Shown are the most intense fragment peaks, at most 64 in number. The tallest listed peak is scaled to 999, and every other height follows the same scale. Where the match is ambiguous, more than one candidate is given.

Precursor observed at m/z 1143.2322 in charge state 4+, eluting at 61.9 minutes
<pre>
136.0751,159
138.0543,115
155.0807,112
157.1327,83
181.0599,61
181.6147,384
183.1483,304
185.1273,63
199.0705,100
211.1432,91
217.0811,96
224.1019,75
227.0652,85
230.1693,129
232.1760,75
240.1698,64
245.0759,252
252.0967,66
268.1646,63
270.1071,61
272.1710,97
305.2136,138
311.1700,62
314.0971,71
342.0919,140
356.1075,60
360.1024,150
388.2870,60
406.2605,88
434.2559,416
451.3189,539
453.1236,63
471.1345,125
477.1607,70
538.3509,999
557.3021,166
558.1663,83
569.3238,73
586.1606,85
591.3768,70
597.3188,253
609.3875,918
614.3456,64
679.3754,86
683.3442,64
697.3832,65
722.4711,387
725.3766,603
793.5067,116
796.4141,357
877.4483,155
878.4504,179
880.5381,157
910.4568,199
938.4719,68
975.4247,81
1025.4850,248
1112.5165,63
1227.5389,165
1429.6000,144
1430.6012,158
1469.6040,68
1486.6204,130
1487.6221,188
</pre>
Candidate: (+304.21)-EYQANDSDSDGPILYTDDEDEDEDEDGS(+79.97)GESALASK(+304.21) - 65% / (+304.21)-EYQANDSDSDGPILYT(+79.97)DDEDEDEDEDGSGESALASK(+304.21) - 20% / something unlisted - 15%
These differ only in where the modification sits.
Protein match: Phosphatase and actin regulator 2 (PHACTR2, O75167)
Position in protein: 437-472
Observed mass: 4568.900 Da
Explained peaks for the first candidate: y2 (538.3509); y3 (609.3875); b3 (725.3766); y1 (451.3189); b1 (434.2559); y4 (722.4711); b4 (796.4141); int PI-CO (183.1483); b2 (597.3188); int DE (245.0759); b6 (1025.4850); b5 (910.4568); b11 isotope (1487.6221); b8 (1227.5389); Imm-Y (136.0751); b10 isotope (1430.6012); y6 (880.5381); int DDE (360.1024); b10 (1429.6000); int DDE-H2O (342.0919); intact tag (305.2136); b11 (1486.6204); y5 (793.5067); int GP (155.0807); int TD-H2O (199.0705); int TD (217.0811); int PI (211.1432); a1 (406.2605); int DE-H2O (227.0652); int AL-CO (157.1327); a2 (569.3238); y3-H2O (591.3768); b11-NH3 (1469.6040); a3 (697.3832); int AL (185.1273); int GPI (268.1646); b7 (1112.5165); int DGP (270.1071)

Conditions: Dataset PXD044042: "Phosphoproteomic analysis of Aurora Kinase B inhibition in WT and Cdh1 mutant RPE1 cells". This one is from Homo sapiens. The sample: strain: RPE1; material: cells; tmt mix: wild type and Cdh1 mutant, barasertib and untreated. Cleaved with trypsin. Acquisition details: instrument Orbitrap Eclipse, fragmentation HCD.